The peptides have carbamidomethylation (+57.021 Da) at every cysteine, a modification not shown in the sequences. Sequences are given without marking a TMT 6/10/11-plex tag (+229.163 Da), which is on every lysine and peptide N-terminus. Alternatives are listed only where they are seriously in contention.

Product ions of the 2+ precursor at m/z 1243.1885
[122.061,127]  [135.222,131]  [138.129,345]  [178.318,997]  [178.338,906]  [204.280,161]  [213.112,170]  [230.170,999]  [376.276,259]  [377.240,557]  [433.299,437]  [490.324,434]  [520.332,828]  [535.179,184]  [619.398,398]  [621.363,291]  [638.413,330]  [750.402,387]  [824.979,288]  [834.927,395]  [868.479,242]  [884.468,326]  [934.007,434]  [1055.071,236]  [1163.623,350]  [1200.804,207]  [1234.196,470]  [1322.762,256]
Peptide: FIMESGAKGCEVVVSGK
ID confidence: 0.99
Also possible: none found
Calculated mass: 2484.3689 Da; Backbone bonds with an ion: 12 of 16; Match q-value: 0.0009; Protein match: Small ribosomal subunit protein uS3 (RPS3, P23396); Precursor neutral mass: 2484.362 Da; Order taken from the database: G6-K8, G9-E11
What each peak is:
- tag ion, 230.170
- y3, 520.332
- b1, 377.240
- parent-18^2, 1234.196
- y2, 433.299
- b13^2, 934.007
- b2, 490.324
- y4, 619.398
- b11^2, 834.927
- b4, 750.402
- y9, 1163.623
- b12^2, 884.468
- b3, 621.363
- y12^2, 824.979
- y1, 376.276
- b8, 1322.762
- y13^2, 868.479
- y16^2, 1055.071

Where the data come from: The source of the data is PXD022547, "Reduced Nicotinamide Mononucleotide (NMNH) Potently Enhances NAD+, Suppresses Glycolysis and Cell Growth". This one is from Homo sapiens. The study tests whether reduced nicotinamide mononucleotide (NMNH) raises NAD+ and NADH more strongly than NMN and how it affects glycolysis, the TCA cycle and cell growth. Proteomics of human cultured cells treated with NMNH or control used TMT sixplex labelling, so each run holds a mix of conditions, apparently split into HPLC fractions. Proteins were proteolysed with trypsin. Instrument = Orbitrap Fusion Lumos; fragmentation = HCD.